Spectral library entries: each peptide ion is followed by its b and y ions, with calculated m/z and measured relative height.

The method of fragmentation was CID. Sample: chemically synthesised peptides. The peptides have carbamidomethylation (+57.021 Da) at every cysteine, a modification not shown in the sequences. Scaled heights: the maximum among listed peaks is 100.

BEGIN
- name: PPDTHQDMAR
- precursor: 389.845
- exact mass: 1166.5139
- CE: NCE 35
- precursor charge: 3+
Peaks
175.119=4.3 y1
189.102=0.5 y3^2
195.113=1.1 b2
246.156=7.3 y2
274.627=10.7 b5^2
310.140=31.8 b3
338.656=21.9 b6^2
377.197=12.4 y3
379.174=3.5 y6^2
396.170=4.5 b7^2
411.187=1.9 b4
429.698=43.9 y7^2
461.690=1.4 b8^2
487.211=9.2 y8^2
492.223=24.4 y4
535.738=100.0 y9^2
548.246=18.4 b5
620.282=17.6 y5
676.305=0.2 b6
757.341=1.2 y6
791.332=0.2 b7
858.389=0.7 y7
922.372=0.1 b8
973.416=0.1 y8
END

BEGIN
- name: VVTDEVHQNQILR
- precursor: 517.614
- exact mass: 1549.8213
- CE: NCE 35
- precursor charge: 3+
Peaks
175.119=0.1 y1
199.144=7.7 b2
201.147=0.2 y3^2
265.176=0.1 y4^2
288.203=0.2 y2
300.192=1.0 b3
386.227=0.1 y6^2
401.287=0.8 y3
415.219=0.7 b4
454.727=0.9 b8^2
454.757=0.9 y7^2
504.291=2.6 y8^2
511.749=49.9 b9^2
529.346=0.4 y4
544.261=0.5 b5
568.812=1.4 y9^2
575.778=0.9 b10^2
626.326=4.4 y10^2
632.320=0.3 b11^2
643.330=0.7 b6
643.389=0.7 y5
676.849=100.0 y11^2
688.862=0.4 b12^2
726.384=5.0 y12^2
771.447=0.1 y6
END

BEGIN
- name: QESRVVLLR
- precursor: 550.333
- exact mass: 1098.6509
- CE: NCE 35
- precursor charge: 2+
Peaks
175.119=41.0 y1
250.681=1.2 y4^2
251.124=5.3 b4^2
258.108=6.8 b2
288.203=14.2 y2
300.216=0.9 y5^2
345.140=2.1 b3
350.193=4.9 b6^2
378.266=1.0 y6^2
401.287=1.8 y3
406.735=9.1 b7^2
421.782=1.1 y7^2
463.277=4.3 b8^2
486.303=11.0 y8^2
500.355=2.5 y4
501.242=30.4 b4
599.424=15.1 y5
600.310=3.6 b5
699.378=1.2 b6
755.525=1.6 y6
812.462=68.2 b7
842.557=0.8 y7
925.547=100.0 b8
971.600=1.3 y8
END

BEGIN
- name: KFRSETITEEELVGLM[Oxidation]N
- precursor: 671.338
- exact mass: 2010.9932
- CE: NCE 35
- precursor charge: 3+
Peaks
260.156=0.1 b4^2
276.171=0.1 b2
280.096=7.8 y2
324.677=0.2 b5^2
375.201=0.5 b6^2
393.180=1.3 y3
431.743=4.4 b7^2
432.272=4.4 b3
450.202=10.1 y4
482.267=1.6 b8^2
519.304=0.2 b4
546.788=1.6 b9^2
549.270=5.4 y5
611.309=1.8 b10^2
648.346=0.9 b5
662.354=3.7 y6
675.830=0.9 b11^2
732.372=13.8 b12^2
749.394=0.3 b6
781.907=65.4 b13^2
791.397=1.0 y7
810.417=14.4 b14^2
862.478=0.6 b7
866.959=64.5 b15^2
920.439=0.9 y8
940.477=100.0 b16^2
963.526=0.2 b8
1049.482=0.5 y9
1092.568=0.2 b9
1150.530=0.8 y10
1221.611=0.1 b10
1263.614=0.1 y11
1350.654=0.1 b11
1364.661=0.1 y12
1463.738=0.1 b12
1562.806=0.1 b13
1619.828=0.1 b14
1732.912=0.1 b15
END

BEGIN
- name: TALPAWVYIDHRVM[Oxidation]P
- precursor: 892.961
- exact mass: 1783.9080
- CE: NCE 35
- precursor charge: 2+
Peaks
263.106=0.7 y2
286.176=1.2 b3
362.174=1.0 y3
383.229=0.4 b4
442.226=0.1 y7^2
454.266=7.2 b5
518.276=6.3 y4
573.292=1.3 y9^2
640.345=5.2 b6
655.334=30.5 y5
666.332=4.8 y10^2
701.850=8.0 y11^2
712.378=4.3 b12^2
739.414=11.2 b7
750.377=100.0 y12^2
761.912=11.9 b13^2
770.361=15.6 y6
806.919=24.2 y13^2
835.430=39.0 b14^2
842.437=3.9 y14^2
883.445=28.5 y7
902.477=2.0 b8
1015.561=3.7 b9
1046.509=34.8 y8
1130.588=3.4 b10
1145.577=19.1 y9
1267.647=5.1 b11
1331.656=7.7 y10
1402.694=3.0 y11
1423.748=3.2 b12
1499.746=7.8 y12
1522.817=5.1 b13
1612.830=0.3 y13
1669.852=0.1 b14
END

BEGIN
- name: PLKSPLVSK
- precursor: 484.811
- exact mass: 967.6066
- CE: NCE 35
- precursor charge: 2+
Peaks
147.113=2.5 y1
211.144=22.2 b2
234.145=14.4 y2
272.179=0.2 y5^2
318.708=0.1 b6^2
333.213=4.1 y3
339.239=14.0 b3
368.242=2.5 b7^2
379.742=14.1 y7^2
411.758=2.4 b8^2
426.271=11.6 b4
436.284=12.5 y8^2
446.297=4.3 y4
523.324=1.7 b5
543.350=23.4 y5
630.382=64.4 y6
636.408=2.8 b6
735.476=18.0 b7
758.477=100.0 y7
822.508=6.5 b8
871.561=13.9 y8
END

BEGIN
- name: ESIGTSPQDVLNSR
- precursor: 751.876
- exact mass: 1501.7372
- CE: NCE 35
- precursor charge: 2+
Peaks
217.082=1.8 b2
262.151=13.3 y2
330.166=9.9 b3
376.194=23.6 y3
387.187=9.8 b4
464.746=10.5 y8^2
488.235=10.2 b5
489.278=38.3 y4
508.262=9.6 y9^2
558.786=14.1 y10^2
575.267=16.7 b6
587.297=43.3 y11^2
588.346=35.7 y5
643.839=72.9 y12^2
672.320=13.3 b7
687.355=17.1 y13^2
703.373=44.5 y6
800.378=6.4 b8
831.432=0.7 y7
915.405=100.0 b9
928.485=96.0 y8
1014.474=5.2 b10
1015.517=56.9 y9
1116.564=17.9 y10
1127.558=8.1 b11
1173.586=25.8 y11
1241.601=17.2 b12
1286.670=4.4 y12
1328.633=5.5 b13
1373.702=0.8 y13
END

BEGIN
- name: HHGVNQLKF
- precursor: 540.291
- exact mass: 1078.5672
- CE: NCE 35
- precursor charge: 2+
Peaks
166.086=7.4 y1
216.111=0.8 b4^2
268.166=1.3 y4^2
273.133=3.6 b5^2
275.125=45.8 b2
294.181=21.1 y2
325.187=0.6 y5^2
332.147=1.4 b3
337.162=7.9 b6^2
393.704=10.6 b7^2
403.232=4.1 y7^2
407.265=5.8 y3
431.215=10.4 b4
457.751=66.5 b8^2
471.761=100.0 y8^2
545.258=0.9 b5
649.367=13.2 y5
673.316=15.4 b6
748.435=2.8 y6
786.401=75.5 b7
805.457=65.4 y7
914.495=4.9 b8
942.516=9.3 y8
END

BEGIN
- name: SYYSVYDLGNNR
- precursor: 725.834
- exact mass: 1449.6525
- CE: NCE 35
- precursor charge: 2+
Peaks
251.103=5.0 b2
289.162=4.2 y2
403.205=14.1 y3
414.166=7.3 b3
426.204=0.4 y7^2
460.226=42.9 y4
475.738=0.9 y8^2
501.198=5.1 b4
519.254=1.0 y9^2
573.310=20.5 y5
600.786=34.9 y10^2
682.318=1.8 y11^2
688.337=34.2 y6
763.330=7.1 b6
851.401=100.0 y7
878.357=8.6 b7
950.469=12.5 y8
991.441=14.0 b8
1037.501=25.4 y9
1048.462=8.1 b9
1162.505=3.8 b10
1200.564=8.0 y10
1276.548=1.8 b11
1363.628=0.1 y11
END

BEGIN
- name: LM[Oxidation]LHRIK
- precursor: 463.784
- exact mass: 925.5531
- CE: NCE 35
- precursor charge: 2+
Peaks
147.113=7.6 y1
260.197=9.0 y2
261.127=34.0 b2
277.182=5.1 y4^2
333.724=31.6 y5^2
334.189=31.6 b5^2
374.211=13.7 b3
390.731=23.6 b6^2
407.242=60.0 y6^2
416.298=33.5 y3
511.270=14.0 b4
553.357=47.3 y4
666.441=100.0 y5
667.371=54.5 b5
780.455=32.2 b6
813.476=2.8 y6
END

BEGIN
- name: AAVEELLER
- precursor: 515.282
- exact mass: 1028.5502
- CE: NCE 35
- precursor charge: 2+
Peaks
143.081=0.1 b2
175.119=8.5 y1
242.150=14.8 b3
265.668=0.1 y4^2
304.162=39.1 y2
330.190=0.7 y5^2
371.193=13.2 b4
394.711=1.2 y6^2
417.246=37.9 y3
444.245=100.0 y7^2
479.764=5.0 y8^2
500.235=13.0 b5
530.330=26.8 y4
613.319=25.0 b6
659.372=47.7 y5
726.403=29.7 b7
788.415=70.3 y6
855.446=13.7 b8
887.483=29.9 y7
958.520=1.0 y8
END

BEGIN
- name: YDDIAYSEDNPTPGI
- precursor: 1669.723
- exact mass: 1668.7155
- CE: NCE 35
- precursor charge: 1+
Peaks
484.277=1.2 y5
578.246=2.0 b5
598.320=8.0 y6
713.346=3.6 y7
741.309=7.4 b6
828.341=3.4 b7
842.389=10.2 y8
929.421=27.6 y9
957.384=6.5 b8
1072.411=12.2 b9
1092.484=16.7 y10
1163.521=9.4 y11
1186.453=65.6 b10
1276.606=2.7 y12
1283.506=5.5 b11
1384.554=100.0 b12
1391.633=3.6 y13
1481.607=2.3 b13
1506.659=0.6 y14
1538.628=12.6 b14
END

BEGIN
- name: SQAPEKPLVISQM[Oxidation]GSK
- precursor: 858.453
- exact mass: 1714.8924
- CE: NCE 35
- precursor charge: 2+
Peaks
287.135=4.7 b3
291.166=2.2 y3
384.188=0.7 b4
426.235=7.5 b8^2
433.226=0.4 y8^2
438.202=4.3 y4
513.230=4.2 b5
532.311=1.5 b10^2
538.294=1.0 y10^2
566.260=3.4 y5
602.342=6.2 y11^2
641.325=4.6 b6
653.292=25.0 y6
666.863=2.0 y12^2
713.374=1.4 b13^2
715.390=68.4 y13^2
738.378=1.5 b7
741.885=1.2 b14^2
750.908=41.5 y14^2
766.376=20.9 y7
785.401=16.2 b15^2
851.462=0.8 b8
865.445=3.3 y8
950.531=9.5 b9
978.529=2.5 y9
1063.615=19.7 b10
1075.582=100.0 y10
1150.647=2.7 b11
1203.677=13.5 y11
1278.705=3.6 b12
1332.719=3.3 y12
1425.741=2.9 b13
1429.772=18.6 y13
1482.762=1.1 b14
1500.809=2.9 y14
1569.794=1.9 b15
END